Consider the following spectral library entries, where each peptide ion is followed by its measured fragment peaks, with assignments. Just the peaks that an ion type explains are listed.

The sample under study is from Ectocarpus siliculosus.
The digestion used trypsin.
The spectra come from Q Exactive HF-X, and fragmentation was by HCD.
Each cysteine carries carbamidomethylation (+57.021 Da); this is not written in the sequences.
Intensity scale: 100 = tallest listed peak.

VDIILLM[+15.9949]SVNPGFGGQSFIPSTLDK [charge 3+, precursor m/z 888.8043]
262.139 6 y2
441.270 20 b4
554.354 16 b5
660.355 100 y6
667.439 10 b6
773.438 19 y7
775.896 21 y15++
920.510 16 y8
982.562 7 b9-H2O
1007.542 24 y9
1249.643 18 y12
1550.777 8 y15
Estimated confidence: 99%

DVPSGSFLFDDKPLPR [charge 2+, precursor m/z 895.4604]
157.097 5 internal PS-CO
175.119 15 y1
185.092 9 internal PS
187.108 30 a2
215.102 6 b2
224.103 6 internal PSG-H2O
242.113 5 internal PSG
272.171 10 y2
329.145 10 internal PSGS
476.214 5 internal PSGSF
482.308 20 y4
589.298 10 internal PSGSFL
610.403 30 y5
696.370 8 y12++
725.435 12 y6
739.885 8 y13++
779.407 8 y14-H2O++
788.411 100 y14++
837.943 4 y15++
840.457 13 y7
987.524 27 y8
1100.615 15 y9
1247.679 8 y10
1334.706 5 y11
1391.735 6 y12
1478.767 7 y13
1575.823 10 y14
Estimated confidence: 99%

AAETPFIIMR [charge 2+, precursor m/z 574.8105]
84.045 12 imm E-H2O
86.097 100 imm L/I
102.056 21 imm E
115.087 46 a2
120.081 42 imm F
143.082 68 b2
175.119 35 y1
272.125 25 b3
306.159 10 y2
373.172 10 b4
388.729 32 y6++
419.245 14 y3
532.328 15 y4
679.398 13 y5
776.449 83 y6
877.497 17 y7
1006.542 12 y8
Estimated confidence: 99%